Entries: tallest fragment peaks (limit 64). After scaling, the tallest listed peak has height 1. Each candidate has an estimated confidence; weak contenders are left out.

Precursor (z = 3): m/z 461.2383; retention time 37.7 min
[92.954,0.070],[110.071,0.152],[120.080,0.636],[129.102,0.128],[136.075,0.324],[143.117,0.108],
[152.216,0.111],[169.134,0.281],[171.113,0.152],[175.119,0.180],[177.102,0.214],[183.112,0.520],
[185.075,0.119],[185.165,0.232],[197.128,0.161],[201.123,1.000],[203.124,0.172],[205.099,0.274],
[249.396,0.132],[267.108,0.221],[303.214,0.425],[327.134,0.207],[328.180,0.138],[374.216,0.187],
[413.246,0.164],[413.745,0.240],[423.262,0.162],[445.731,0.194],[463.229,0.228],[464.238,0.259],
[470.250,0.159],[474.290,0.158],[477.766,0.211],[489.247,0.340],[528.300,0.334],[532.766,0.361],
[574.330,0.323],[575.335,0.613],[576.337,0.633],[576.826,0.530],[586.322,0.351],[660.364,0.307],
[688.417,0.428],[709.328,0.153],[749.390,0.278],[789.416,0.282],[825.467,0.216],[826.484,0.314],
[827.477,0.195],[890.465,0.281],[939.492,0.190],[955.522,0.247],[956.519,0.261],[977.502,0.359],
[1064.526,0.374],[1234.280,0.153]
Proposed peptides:
1) LGFSSTEEIDKR: 99%
Modifications: none; Monoisotopic mass: 1380.6885 Da; Mass error: +3.3 ppm; Matched intensity: 26%; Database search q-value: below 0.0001; Source protein: Brf1p family coiled coil protein (TGME49_232440, A0A125YMJ4); Precursor neutral mass: 1380.693 Da
Annotated peaks: 120.08 imm F, 303.21 y_2, 1064.53 y_9, 532.77 y_9^2, 977.50 y_8, 489.25 y_8^2, 660.36 y_5, 789.42 y_6, 890.47 y_7, 445.73 y_7^2, 175.12 y_1, 171.11 b_2, 143.12 a_2

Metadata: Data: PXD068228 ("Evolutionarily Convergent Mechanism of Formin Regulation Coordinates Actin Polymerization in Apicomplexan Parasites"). The sample analysed here came from Toxoplasma gondii ME49. Recorded for this sample: strain: ME49; extract: in-gel tryptic digest. Proteins were subjected to digestion with trypsin. MS instrument: Orbitrap Eclipse.